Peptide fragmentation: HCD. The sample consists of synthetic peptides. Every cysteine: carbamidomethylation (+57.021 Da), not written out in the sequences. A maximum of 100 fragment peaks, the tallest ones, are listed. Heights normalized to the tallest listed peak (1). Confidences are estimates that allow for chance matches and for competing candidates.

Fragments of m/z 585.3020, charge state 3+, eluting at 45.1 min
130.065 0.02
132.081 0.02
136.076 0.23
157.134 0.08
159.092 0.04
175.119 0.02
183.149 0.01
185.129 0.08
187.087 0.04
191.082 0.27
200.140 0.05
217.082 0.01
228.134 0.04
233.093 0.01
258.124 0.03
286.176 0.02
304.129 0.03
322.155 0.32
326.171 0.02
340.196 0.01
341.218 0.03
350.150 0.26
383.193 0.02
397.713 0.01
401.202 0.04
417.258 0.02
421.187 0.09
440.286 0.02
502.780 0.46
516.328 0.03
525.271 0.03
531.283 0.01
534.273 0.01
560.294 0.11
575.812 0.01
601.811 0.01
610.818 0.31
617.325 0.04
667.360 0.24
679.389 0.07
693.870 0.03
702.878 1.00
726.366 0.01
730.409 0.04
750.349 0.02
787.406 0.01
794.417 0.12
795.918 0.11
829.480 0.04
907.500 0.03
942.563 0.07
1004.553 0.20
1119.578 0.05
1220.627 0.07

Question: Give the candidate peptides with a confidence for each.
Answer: YWAITDPIDYVNKR (high)

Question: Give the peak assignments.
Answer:
136.076	Y immonium
157.134	internal AI-CO
159.092	W immonium
175.119	y1
185.129	internal AI
217.082	internal TD
258.124	internal WA
286.176	internal AIT
322.155	a2
326.171	internal DPI
340.196	y5²⁺
350.150	b2
397.713	y6²⁺
401.202	internal AITD
417.258	y3
421.187	b3
502.780	y8²⁺
516.328	y4
534.273	b4
560.294	y9²⁺
601.811	y10-H2O²⁺
610.818	y10²⁺
667.360	y11²⁺
679.389	y5
693.870	y12-H2O²⁺
702.878	y12²⁺
750.349	b6
787.406	y13-NH3²⁺
794.417	y6
795.918	y13²⁺
907.500	y7
1004.553	y8
1119.578	y9
1220.627	y10

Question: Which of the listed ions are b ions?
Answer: b2, b3, b4 and b6.

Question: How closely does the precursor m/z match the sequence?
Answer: The m/z calculates to 585.3018, so the error is +0.4 ppm.

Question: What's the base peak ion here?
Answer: The peak at m/z 702.878 is the ion y12²⁺, which here means the last 12 residues (AITDPIDYVNKR), charge 2+.